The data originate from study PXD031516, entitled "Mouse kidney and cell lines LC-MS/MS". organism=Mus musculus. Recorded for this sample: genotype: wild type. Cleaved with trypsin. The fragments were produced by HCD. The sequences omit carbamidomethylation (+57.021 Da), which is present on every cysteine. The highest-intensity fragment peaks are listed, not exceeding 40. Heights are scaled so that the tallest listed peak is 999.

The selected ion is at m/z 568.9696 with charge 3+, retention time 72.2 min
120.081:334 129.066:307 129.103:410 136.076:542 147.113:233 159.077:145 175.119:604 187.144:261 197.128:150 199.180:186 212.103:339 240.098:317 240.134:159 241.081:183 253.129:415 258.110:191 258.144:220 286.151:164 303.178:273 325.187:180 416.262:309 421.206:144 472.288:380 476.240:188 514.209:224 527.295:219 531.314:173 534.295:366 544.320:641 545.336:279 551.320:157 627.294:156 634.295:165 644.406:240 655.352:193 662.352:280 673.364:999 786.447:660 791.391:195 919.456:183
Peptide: KEYLQEQLEQLQR [very high, 99%]
Calculated mass: 1703.8842 Da
Matched intensity: 57%
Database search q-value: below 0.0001
Protein's organism: Mus musculus
Explained peaks: 175.119: y1, 303.178: y2, 416.262: y3, 544.320: y4, 673.364: y5, 786.447: y6, 258.144: b2, 421.206: b3, 534.295: b4, 662.352: b5, 791.391: b6, 919.456: b7, 286.151: y2-NH3, 527.295: y4-NH3, 655.352: y5-H2O, 240.134: b2-H2O, 240.098: internal QE-H2O, 258.110: internal QE, 136.076: Imm-Y